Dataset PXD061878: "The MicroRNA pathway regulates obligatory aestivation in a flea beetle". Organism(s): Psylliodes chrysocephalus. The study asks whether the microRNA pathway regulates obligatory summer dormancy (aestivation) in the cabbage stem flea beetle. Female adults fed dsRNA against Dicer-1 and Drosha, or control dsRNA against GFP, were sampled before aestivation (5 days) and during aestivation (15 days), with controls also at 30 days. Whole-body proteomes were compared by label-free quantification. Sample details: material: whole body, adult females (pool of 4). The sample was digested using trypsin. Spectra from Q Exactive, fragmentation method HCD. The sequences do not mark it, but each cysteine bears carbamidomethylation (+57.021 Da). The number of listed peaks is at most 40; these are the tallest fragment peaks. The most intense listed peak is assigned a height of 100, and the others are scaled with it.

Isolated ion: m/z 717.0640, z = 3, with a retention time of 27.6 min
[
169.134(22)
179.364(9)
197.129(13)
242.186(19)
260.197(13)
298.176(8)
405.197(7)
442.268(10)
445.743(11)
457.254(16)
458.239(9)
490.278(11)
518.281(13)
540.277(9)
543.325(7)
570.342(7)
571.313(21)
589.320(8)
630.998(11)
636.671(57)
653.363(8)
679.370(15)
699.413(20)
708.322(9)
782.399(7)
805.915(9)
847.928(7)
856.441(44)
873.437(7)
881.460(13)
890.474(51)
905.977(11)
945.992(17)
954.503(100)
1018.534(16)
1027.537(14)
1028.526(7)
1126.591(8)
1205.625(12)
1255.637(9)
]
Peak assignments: 890.474 = y7, 445.743 = y7++, 1027.537 = y8, 1126.591 = y9, 1255.637 = y10, 805.915 = y13++, 856.441 = y14++, 905.977 = y15++, 954.503 = y16++, 636.671 = y16+++, 1018.534 = y17++, 679.370 = y17+++, 242.186 = b2, 873.437 = y7-NH3, 847.928 = y14-NH3++, 945.992 = y16-NH3++, 169.134 = internal PV-CO, 197.129 = internal PV, 298.176 = internal PVT, 540.277 = internal PVTNQ, 653.363 = internal PVTNQI
Top hit: IKPVTNQIEVHPYLNQQK
Match probability: 0.99
Modifications: none | Theoretical neutral mass: 2148.1691 Da | Bonds covered: 9 of 17 | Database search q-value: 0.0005 | Measured neutral mass: 2148.170 Da | Cleavage: one end was not made by the enzyme | Stretches of unproven order: N6-I8, P12-K18